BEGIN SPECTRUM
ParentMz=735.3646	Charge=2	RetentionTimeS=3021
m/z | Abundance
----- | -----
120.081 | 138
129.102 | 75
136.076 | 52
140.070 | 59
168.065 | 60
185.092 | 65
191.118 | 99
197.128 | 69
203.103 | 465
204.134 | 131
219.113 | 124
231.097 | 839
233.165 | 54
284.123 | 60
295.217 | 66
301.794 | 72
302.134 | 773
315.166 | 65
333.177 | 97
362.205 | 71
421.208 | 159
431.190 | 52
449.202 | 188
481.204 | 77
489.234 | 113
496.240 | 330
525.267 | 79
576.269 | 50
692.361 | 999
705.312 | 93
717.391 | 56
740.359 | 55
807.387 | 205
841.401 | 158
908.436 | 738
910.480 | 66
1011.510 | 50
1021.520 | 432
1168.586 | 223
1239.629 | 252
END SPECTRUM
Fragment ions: 204.134 y2, 333.177 y3, 496.240 y4, 692.361 y6, 807.387 y7, 908.436 y8, 1021.520 y9, 1168.586 y10, 1239.629 y11, 231.097 b2, 302.134 b3, 449.202 b4, 129.102 y1-H2O, 315.166 y3-H2O, 284.123 b3-H2O, 431.190 b4-H2O, 203.103 a2, 421.208 a4, 191.118 internal AF-CO, 197.128 internal PV, 219.113 internal AF, 362.205 internal FIT, 489.234 internal PVYE, 120.081 immonium F, 136.076 immonium Y
Sequences that fit:
  TEAFITDPVYEGK [near certain, 99%]
Modifications: none
Formula: C67H100N14O23
Theoretical neutral mass: 1468.7086 Da
Backbone bonds with an ion: 9 of 12
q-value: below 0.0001
Residues the ladder does not order: T1-E2, P8-V9, G12-K13

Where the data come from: organism=Sordaria macrospora. Sample details: strain: R19027 (wild type); genotype: wild type; genome: PRJNA391581; material: mycelium; time: 7 days; medium: BMM liquid medium; method: trypsin digestion, pH 8. The peptides come from proteins digested with trypsin.